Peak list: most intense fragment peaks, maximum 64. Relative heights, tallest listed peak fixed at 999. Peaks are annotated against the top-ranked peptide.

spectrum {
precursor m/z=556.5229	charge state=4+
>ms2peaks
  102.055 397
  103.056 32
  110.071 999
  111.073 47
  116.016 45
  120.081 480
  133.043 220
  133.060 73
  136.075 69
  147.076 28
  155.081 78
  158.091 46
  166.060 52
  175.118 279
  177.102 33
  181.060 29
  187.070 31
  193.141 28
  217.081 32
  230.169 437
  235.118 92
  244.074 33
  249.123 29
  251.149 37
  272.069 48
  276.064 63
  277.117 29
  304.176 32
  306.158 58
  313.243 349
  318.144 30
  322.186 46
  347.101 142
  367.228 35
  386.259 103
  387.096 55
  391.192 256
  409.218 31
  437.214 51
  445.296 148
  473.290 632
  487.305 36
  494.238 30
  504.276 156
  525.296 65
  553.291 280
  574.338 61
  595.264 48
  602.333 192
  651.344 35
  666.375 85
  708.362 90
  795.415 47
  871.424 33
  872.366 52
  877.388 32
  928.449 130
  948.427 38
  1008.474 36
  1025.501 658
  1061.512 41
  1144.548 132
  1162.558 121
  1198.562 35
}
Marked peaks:
y1: 175.12
y3: 391.19
y4: 504.28
y5: 651.34
y6: 708.36
y7: 871.42
y8: 928.45
y9: 1025.50
y10: 1162.56
b2: 473.29
b3: 602.33
b5: 877.39
b6: 948.43
b7: 1061.51
b8: 1198.56
y1-NH3: 158.09
y9-NH3: 1008.47
y10-H2O: 1144.55
a2: 445.30
a3: 574.34
int PG: 155.08
int DA: 187.07
int SE: 217.08
int HP: 235.12
int IH: 251.15
int C[Carbamidomethyl]D: 276.06
int PGY: 318.14
int AIH: 322.19
int C[Carbamidomethyl]DA: 347.10
int DAIH: 437.21
int K[TMT6plex]E: 487.31
immonium E: 102.06
immonium H: 110.07
immonium F: 120.08
immonium C(cam): 133.04
immonium Y: 136.08
tag ion: 230.17
immonium H 13C: 111.07
Hits:
  DK[TMT6plex]EC[Carbamidomethyl]DAIHPGYGFLSER (confidence 0.99)
Modifications: a TMT 6/10/11-plex tag on K2 and carbamidomethylation on C4
Elemental formula: C94[13C]4H148N25[15N]O31S
Theoretical neutral mass: 2222.0629 Da
Share of listed intensity explained: 79%
Cleavages seen: 13 of 16
From protein: Pyruvate carboxylase (NEMVEDRAFT_v1g159334, A7RIZ0)
Position in protein: 68-84

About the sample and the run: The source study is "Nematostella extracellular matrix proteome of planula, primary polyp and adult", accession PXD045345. Source species: Nematostella vectensis. Conditions of this sample: material: decellularized mesoglea (extracellular matrix). Enzyme used for proteolysis: trypsin. Data were collected on Q Exactive.